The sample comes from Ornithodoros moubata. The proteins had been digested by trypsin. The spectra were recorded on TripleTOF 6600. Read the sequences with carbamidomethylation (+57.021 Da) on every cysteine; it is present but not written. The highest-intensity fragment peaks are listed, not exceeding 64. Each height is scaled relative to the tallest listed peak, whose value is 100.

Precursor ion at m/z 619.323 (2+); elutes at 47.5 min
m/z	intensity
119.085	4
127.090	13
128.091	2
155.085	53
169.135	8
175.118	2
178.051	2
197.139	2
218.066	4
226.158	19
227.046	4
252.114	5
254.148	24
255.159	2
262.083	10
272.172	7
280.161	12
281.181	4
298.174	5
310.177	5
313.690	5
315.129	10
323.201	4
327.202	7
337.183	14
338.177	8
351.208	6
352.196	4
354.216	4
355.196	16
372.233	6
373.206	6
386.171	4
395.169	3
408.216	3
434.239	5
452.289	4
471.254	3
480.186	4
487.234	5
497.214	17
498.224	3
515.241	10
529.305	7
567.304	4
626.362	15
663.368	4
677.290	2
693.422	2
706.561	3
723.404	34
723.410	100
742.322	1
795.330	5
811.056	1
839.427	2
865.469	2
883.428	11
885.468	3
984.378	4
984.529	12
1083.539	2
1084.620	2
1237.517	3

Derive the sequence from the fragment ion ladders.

The neutral mass calculated from the precursor m/z 619.323 and charge 2+ is 1236.631 Da.

y series | from C-terminus | start H2O + H+ (19.018):
y1 175.118: +156.100 = R
y2 272.172: +97.054 = P
y3 373.206: +101.034 = T
y ion 529.305: +156.099 = a gap that fits R, or G + V (order open)
y ion 626.362: +97.057 = P
y ion 723.410: +97.048 = P
y ion 883.428: +160.018 = C(+57.02)
y ion 1083.539: +200.111 = a gap that fits L/I + S, or T + V (order open)
Last y -> MH+ (whole peptide): 154.10 = a stretch that the mass alone does not identify

Stepping through the b ions from the N-terminus, beginning from a proton (1.007):
b2 155.085: +154.078 = a gap that fits G + P (order open)
b3 254.148: +99.063 = V
b4 355.196: +101.048 = T
b5 515.241: +160.045 = C(+57.02)

So far the sequence reads <154.078>VTCPP<156.099>TPR, with masses in place of the unread parts.

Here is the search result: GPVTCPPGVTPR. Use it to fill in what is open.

Gap 154.078 -> GP (154.074)
Gap 156.099 -> GV (156.090)
Calculated mass 1236.628 Da; observed 1236.631 Da.

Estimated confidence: 0.99
Peak assignments: 127.090 (a2) | 128.091 (a2+i) | 155.085 (b2) | 175.118 (y1) | 226.158 (a3) | 254.148 (b3) | 262.083 (TC internal) | 272.172 (y2) | 280.161 (PVT-H2O internal) | 298.174 (PVT internal) | 313.690 (y6(2+)) | 327.202 (a4) | 337.183 (b4-H2O) | 355.196 (b4) | 373.206 (y3) | 487.234 (a5) | 497.214 (b5-H2O) | 498.224 (b5-H2O+i) | 515.241 (b5) | 529.305 (y5) | 626.362 (y6) | 723.410 (y7) | 865.469 (y8-H2O) | 883.428 (y8) | 984.529 (y9) | 1083.539 (y10)